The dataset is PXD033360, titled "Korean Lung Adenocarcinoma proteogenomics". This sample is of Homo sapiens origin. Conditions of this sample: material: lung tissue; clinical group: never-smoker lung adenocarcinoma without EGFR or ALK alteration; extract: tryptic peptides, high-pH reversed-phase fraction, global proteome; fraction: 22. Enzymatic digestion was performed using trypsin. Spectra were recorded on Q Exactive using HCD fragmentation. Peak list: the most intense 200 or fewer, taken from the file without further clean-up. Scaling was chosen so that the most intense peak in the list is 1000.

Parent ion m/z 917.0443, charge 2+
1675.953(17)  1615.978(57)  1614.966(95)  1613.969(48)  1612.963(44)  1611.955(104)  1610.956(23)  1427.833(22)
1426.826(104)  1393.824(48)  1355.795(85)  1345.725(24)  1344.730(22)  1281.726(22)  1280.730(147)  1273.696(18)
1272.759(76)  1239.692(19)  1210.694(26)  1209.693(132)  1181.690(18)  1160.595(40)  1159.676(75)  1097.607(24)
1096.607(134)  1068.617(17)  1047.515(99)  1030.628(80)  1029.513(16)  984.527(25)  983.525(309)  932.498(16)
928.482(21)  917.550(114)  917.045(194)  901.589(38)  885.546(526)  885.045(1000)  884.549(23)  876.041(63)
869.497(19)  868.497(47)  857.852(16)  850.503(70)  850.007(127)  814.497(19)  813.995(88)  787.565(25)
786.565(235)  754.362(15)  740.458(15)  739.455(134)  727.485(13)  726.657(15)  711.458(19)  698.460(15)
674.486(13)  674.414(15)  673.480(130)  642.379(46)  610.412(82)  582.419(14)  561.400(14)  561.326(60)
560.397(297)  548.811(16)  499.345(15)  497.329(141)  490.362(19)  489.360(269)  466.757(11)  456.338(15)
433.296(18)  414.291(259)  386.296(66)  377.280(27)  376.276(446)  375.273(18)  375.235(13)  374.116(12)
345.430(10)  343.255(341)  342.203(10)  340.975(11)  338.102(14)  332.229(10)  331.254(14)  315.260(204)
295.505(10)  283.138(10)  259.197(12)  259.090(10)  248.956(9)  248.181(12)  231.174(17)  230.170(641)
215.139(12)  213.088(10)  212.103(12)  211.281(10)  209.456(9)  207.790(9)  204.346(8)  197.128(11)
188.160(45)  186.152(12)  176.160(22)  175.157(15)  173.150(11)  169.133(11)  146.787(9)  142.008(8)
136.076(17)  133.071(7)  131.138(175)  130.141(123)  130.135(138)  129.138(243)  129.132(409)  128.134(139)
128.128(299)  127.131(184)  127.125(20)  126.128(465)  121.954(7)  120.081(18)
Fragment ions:
ion	m/z
y1 +K[+229.1629]	376.28
y2 +L	489.36
y3 +A	560.40
y4 +L	673.48
y5 +L	786.57
y6 +D	901.59
y7 +E	1030.63
y8 +E	1159.68
y9 +L	1272.76
b1 +[+229.1629]-L	343.26
b2 +A	414.29
b3 +M[+15.9949]	561.33
b4 +L	674.41
b6 +EE	932.50
b7 +D	1047.52
b9 +LL	1273.70
b10 +A	1344.73
y10-CH4SO	1355.80
b3-CH4SO	497.33
b4-CH4SO	610.41
b5-CH4SO	739.46
b6-CH4SO	868.50
b7-CH4SO	983.53
b7-H2O	1029.51
b8-CH4SO	1096.61
b9-CH4SO	1209.69
b10-CH4SO	1280.73
a1	315.26
a2	386.30
p-CH4SO++	885.05
p++	917.05
internal DLL	342.20
cleaved tag	230.17
reporter ion	126.13
reporter ion	127.13
reporter ion	127.13
reporter ion	128.13
reporter ion	128.13
reporter ion	129.13
reporter ion	129.14
reporter ion	130.14
reporter ion	130.14
reporter ion	131.14
cleaved tag isotope	231.17
y1 isotope	377.28
y2 isotope	490.36
y3 isotope	561.40
y4 isotope	674.49
b5-CH4SO isotope	740.46
y5 isotope	787.57
b6-CH4SO isotope	869.50
p-CH4SO++ isotope	885.55
p++ isotope	917.55
b7-CH4SO isotope	984.53
b8-CH4SO isotope	1097.61
b9-CH4SO isotope	1210.69
b10-CH4SO isotope	1281.73
b10 isotope	1345.73
Matches:
1. [+229.1629]-LAM[+15.9949]LEEDLLALK[+229.1629]: 0.99
Modified residues: a TMT 6/10/11-plex tag on the N-terminus, oxidation on M3 and a TMT 6/10/11-plex tag on K12
Elemental formula: C77[13C]8H147N15[15N]2O24S
Calculated mass: 1832.0735 Da
Mass error: +0.3 ppm
Protein: 3-hydroxyisobutyryl-CoA hydrolase, mitochondrial (HIBCH, Q6NVY1)
Stretches of unproven order: none